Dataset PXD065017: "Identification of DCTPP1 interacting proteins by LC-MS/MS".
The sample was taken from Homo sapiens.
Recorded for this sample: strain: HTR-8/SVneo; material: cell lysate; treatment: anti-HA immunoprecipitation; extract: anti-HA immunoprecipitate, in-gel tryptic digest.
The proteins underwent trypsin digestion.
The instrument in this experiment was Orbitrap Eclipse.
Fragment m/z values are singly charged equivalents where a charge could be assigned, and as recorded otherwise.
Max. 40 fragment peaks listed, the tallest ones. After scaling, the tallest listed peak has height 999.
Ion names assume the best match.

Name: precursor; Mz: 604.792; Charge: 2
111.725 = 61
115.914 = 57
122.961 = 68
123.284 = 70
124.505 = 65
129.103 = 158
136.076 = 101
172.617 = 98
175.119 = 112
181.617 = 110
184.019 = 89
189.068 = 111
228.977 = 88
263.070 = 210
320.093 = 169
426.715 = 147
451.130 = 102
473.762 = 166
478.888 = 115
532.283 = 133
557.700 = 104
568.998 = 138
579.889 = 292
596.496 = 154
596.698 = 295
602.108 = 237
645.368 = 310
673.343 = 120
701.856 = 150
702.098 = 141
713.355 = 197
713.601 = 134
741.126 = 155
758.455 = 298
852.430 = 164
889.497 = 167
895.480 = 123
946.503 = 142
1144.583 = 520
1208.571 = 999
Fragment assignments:
mz,ion
129.103,y1-H2O
263.070,b2
320.093,b3
451.130,b4
473.762,y8 2+
532.283,y4
645.368,y5
758.455,y6
889.497,y7
946.503,y8
1208.571,prec
Hits: {"M[Oxidation]N[Deamidated]GMLLNDRK": "confident, 99%"}
Modified residues: oxidation on M1 and deamidation on N2 | Molecular formula: C48H85N15O17S2 | Calculated monoisotopic mass: 1207.5689 Da | Intensity explained: 40% | Backbone bonds with an ion: 5 of 9 | Observed mass: 1207.569 Da | Order not fixed by the main ion series: M1-N2, N7-K10